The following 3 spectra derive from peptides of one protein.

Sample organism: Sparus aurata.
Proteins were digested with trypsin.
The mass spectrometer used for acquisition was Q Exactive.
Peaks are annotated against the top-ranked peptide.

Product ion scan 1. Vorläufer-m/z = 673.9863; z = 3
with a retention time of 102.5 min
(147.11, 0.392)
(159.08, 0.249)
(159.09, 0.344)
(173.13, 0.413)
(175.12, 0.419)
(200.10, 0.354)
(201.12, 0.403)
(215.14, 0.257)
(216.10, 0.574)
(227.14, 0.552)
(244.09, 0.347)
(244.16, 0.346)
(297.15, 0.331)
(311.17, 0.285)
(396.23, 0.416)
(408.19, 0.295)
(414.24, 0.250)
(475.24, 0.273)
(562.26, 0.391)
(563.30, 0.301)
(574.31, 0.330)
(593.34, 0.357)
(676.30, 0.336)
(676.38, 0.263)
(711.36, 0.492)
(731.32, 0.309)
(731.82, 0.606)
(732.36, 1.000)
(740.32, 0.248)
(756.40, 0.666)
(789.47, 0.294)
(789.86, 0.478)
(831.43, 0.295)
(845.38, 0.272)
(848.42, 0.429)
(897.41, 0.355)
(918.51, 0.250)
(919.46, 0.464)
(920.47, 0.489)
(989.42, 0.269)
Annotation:
y(11)-NH3++: 731.82
b(2)+: 227.14
y(5)+: 711.36
y(12)++: 789.86
y(6)+: 848.42
y(1)+: 175.12
y(14)++: 897.41
Imm-W: 159.09
y(10)++: 676.30
y(4)+: 574.31
y(11)-H2O++: 731.32
y(3)+: 475.24
y(13)-NH3++: 845.38
y(11)++: 740.32
Proposed sequence: (ac)-ALSQVQC(cam)LDDHHVNWR, probability 99%

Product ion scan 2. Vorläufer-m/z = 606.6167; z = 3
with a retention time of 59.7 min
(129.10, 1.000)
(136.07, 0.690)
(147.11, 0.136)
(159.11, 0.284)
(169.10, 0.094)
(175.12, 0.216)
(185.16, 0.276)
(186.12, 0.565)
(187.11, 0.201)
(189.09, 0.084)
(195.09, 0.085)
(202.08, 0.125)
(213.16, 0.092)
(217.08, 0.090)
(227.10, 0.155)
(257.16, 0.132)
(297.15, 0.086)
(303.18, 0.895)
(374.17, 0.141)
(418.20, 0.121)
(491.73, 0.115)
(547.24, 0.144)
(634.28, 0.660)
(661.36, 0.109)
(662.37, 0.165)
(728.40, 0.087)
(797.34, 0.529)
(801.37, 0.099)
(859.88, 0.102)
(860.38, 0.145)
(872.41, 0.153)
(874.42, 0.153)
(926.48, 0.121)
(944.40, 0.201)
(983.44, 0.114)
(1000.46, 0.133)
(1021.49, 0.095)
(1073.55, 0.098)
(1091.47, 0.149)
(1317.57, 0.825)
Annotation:
y(2)+: 303.18
y(10)+: 1317.57
Imm-Y: 136.07
y(5)+: 634.28
internal GK: 186.12
y(6)+: 797.34
a(2)+: 159.11
y(1)+: 175.12
b(2)+: 187.11
y(7)+: 944.40
internal PE: 227.10
b(8)+: 874.42
y(8)+: 1091.47
y(14)++ M+1: 860.38
y(4)+: 547.24
internal PEF: 374.17
y(3)+: 418.20
y(14)++: 859.88
b(9)+: 1021.49
b(2)-H2O+: 169.10
internal SE: 217.08
internal SE-CO: 189.09
Proposed sequence: VSEGKPEFFYSEDQR, probability 99%

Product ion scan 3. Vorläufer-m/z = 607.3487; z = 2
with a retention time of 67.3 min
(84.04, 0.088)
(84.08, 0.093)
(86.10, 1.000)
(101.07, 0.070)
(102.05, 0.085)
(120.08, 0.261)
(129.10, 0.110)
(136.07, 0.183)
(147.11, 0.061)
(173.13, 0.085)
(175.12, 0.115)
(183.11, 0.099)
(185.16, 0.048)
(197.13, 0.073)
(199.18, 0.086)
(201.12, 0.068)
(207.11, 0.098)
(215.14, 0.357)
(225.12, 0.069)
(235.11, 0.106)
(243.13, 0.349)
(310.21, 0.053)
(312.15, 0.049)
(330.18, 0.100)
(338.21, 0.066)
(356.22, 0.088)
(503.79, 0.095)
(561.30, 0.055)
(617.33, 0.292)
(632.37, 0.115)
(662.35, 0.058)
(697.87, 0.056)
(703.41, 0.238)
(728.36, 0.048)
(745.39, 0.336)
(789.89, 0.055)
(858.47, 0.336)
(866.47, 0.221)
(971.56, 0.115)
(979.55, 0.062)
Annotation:
Imm-L/I: 86.10
a(2)+: 215.14
b(2)+: 243.13
y(7)+: 858.47
y(6)+: 745.39
y(5)+: 617.33
y(1)+: 175.12
y(8)+: 971.56
b(3)+: 356.22
Imm-E-H2O: 84.04
a(1)+: 102.05
Imm-Q: 101.07
b(2)-H2O+: 225.12
b(3)-H2O+: 338.21
y(6)-NH3+: 728.36
Proposed sequence: ELILQSQNLR, probability 99%

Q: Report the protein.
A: Family with sequence similarity 83 member G (FAM83G, A0A671V3V3).

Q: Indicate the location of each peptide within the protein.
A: ALSQVQCLDDHHVNWR (2-17), VSEGKPEFFYSEDQR (18-32), ELILQSQNLR (729-738).

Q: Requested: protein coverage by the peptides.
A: covered=41; length=871 residues; coverage=5%